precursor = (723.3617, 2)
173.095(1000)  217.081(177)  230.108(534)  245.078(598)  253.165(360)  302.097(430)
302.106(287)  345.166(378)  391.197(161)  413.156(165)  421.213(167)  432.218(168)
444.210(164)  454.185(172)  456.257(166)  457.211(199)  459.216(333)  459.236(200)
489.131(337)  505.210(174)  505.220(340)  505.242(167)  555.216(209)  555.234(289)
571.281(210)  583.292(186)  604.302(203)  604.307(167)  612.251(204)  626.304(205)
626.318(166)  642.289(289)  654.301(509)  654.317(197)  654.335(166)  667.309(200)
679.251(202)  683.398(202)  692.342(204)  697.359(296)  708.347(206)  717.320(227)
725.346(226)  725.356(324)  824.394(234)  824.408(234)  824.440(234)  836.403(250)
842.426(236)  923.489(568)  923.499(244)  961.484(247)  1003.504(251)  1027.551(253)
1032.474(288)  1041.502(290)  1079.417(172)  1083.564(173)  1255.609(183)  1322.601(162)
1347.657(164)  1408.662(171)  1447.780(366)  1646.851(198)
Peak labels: y2 at 173.095, b2 at 245.078, b10-H2O at 923.489, b3 at 302.097, y6 at 505.220, b6-H2O at 555.234, y12-H2O at 1027.551, b9 at 842.426, b9-H2O at 824.408, y7 at 604.302, b7-H2O at 654.317, b14-H2O at 1255.609, a2 at 217.081, b5-H2O at 454.185
Sequence: DEGVATVGLVSSTGPG
Reliability: 90%
Next best: nothing close
PTMs: none; Precursor error: +3.0 ppm; Share of listed intensity explained: 29%; Backbone bonds with an ion: 5 of 15; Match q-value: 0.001; Protein: Plexin-B2 (PLXNB2, O15031); Residues: 148-163; Taxon: Homo sapiens; Order not fixed by the main ion series: D1-E2, V4-L9, S11-G14, P15-G16

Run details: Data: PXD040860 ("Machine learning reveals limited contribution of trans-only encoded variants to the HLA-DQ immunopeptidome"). Sample source (organism): Homo sapiens. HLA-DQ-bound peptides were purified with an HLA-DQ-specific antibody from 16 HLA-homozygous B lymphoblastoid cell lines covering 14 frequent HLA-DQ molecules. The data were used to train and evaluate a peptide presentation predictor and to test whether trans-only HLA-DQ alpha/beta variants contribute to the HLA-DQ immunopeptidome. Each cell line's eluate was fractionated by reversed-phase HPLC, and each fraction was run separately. Sample details: run type: fraction series; strain: IHW09052; material: HLA-homozygous B lymphoblastoid cells; medium: RPMI with 15% fetal bovine serum and sodium pyruvate; extract: HLA-DQ-bound peptides (SPVL3 antibody affinity eluate); fraction: RP-HPLC fraction 20. The peptides were not produced by a protease digestion step. Data acquired on TripleTOF 5600.